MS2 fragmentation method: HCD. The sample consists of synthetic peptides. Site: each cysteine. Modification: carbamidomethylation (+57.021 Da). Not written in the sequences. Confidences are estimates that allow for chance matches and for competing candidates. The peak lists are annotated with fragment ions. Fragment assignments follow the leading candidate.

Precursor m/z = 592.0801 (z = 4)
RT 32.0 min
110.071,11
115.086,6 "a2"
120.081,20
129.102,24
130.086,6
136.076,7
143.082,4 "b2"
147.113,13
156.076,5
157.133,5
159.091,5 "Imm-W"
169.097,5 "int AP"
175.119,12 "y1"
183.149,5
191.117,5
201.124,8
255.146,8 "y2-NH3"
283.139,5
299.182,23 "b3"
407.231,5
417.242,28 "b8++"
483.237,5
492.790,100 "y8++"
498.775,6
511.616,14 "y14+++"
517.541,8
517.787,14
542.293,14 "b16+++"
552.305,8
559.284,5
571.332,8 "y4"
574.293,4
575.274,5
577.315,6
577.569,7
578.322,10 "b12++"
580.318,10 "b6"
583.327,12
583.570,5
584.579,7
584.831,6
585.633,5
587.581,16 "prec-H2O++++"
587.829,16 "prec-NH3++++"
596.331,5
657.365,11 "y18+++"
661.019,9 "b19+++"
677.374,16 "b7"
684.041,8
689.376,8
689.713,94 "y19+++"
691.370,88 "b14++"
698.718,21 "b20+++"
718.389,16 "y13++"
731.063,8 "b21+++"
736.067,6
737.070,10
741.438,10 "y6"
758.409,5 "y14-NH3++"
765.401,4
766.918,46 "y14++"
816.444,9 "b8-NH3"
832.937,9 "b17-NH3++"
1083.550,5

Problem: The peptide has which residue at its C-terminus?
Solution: Arginine, written R.

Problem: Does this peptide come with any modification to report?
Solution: None.

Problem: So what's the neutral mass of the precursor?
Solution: 2364.291 Da, which is the difference m/z − 1.00728 multiplied by 4.

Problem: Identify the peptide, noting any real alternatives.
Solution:
1) AARPPSPRPPGAPESRGLWLPR (prob. 99%)

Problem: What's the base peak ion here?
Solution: m/z 492.790 is y8++: the last 8 residues (SRGLWLPR), charge 2+.